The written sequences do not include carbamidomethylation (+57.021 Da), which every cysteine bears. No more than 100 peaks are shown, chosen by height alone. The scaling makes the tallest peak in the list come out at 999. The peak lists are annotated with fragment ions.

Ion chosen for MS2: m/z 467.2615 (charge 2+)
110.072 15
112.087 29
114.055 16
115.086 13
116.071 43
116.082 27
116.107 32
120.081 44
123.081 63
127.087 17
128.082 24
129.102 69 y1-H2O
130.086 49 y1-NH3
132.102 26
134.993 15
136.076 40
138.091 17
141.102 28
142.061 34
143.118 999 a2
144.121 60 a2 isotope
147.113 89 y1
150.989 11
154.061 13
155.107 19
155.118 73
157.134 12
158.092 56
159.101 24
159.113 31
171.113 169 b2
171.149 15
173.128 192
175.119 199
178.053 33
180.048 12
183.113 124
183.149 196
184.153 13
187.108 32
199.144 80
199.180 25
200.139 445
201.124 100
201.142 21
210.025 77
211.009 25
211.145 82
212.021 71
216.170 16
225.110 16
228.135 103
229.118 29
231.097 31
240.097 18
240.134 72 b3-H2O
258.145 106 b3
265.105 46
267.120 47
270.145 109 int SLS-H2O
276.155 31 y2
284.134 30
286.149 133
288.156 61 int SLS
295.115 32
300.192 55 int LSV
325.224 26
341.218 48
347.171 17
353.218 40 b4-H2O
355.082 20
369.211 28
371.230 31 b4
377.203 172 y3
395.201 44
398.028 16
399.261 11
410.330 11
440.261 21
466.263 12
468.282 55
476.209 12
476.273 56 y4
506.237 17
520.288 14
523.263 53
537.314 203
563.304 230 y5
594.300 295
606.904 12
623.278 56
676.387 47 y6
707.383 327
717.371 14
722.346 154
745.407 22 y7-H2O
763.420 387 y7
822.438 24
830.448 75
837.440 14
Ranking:
- GISLSVTEK [90%]
Mods: none | Molecular formula: C40H72N10O15 | Error: -10.1 ppm | Explained intensity: 39% | Bond coverage: 7 of 8 | Neutral mass: 932.508 Da | Order not shown by the fragments: G1-I2

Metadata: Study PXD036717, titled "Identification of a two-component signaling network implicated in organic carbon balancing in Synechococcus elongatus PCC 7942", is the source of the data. Sample from Synechococcus elongatus PCC 7942 = FACHB-805. The sample: strain: PCC 7942; material: cells; genotype: sucrose export strain (CscB-SPS); extract: streptavidin-enriched biotinylated proteins; comparison: ManS-APEX2 bait versus parent strain without fusion. The protease here was trypsin. Recorded on Q Exactive. Fragments with a clear isotope pattern were recalculated as singly charged ions.